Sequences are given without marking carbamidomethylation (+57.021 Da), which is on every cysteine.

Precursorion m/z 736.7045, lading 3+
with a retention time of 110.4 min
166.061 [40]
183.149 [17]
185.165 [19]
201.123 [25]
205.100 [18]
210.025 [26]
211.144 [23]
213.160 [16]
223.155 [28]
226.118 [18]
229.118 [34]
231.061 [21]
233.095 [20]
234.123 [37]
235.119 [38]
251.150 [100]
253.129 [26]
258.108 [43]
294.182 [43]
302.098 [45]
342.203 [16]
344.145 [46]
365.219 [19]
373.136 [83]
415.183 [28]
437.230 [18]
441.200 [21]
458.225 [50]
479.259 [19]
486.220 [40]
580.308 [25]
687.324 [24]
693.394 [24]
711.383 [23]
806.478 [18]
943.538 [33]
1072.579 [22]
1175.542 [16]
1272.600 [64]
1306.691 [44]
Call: AADDLLDSTPHEHLLTNAFK
Assignment confidence: 0.99
Close rivals: none found
Formula: C97H150N26O33 | Theoretical neutral mass: 2207.0859 Da | Precursor error: +2.6 ppm | Explained intensity: 47% | From protein: Uncharacterized protein (LtaPh_1612200, A0A640KCQ4) | Residues: 423-442 | Taxon: Leishmania tarentolae
Labelled peaks:
166.061 [40] "?"
183.149 [17] "?"
185.165 [19] "?"
201.123 [25] "?"
205.100 [18] "?"
210.025 [26] "?"
211.144 [23] "?"
213.160 [16] "?"
223.155 [28] "?"
226.118 [18] "?"
229.118 [34] "?"
231.061 [21] "?"
233.095 [20] "?"
234.123 [37] "?"
235.119 [38] "?"
251.150 [100] "?"
253.129 [26] "?"
258.108 [43] "b3"
294.182 [43] "y2"
302.098 [45] "int. ADD"
342.203 [16] "int. DLL"
344.145 [46] "int. DDL"
365.219 [19] "y3"
373.136 [83] "b4"
415.183 [28] "int. ADDL"
437.230 [18] "?"
441.200 [21] "?"
458.225 [50] "a5"
479.259 [19] "y4"
486.220 [40] "b5"
580.308 [25] "y5"
687.324 [24] "?"
693.394 [24] "y6"
711.383 [23] "?"
806.478 [18] "y7"
943.538 [33] "y8"
1072.579 [22] "y9"
1175.542 [16] "?"
1272.600 [64] "?"
1306.691 [44] "y11"

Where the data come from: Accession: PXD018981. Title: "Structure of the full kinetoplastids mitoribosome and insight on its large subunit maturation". Species listed for the study: Leishmania tarentolae and Trypanosoma cruzi cruzi. Enzyme used for proteolysis: trypsin. The instrument was Q Exactive, and the fragmentation method was HCD.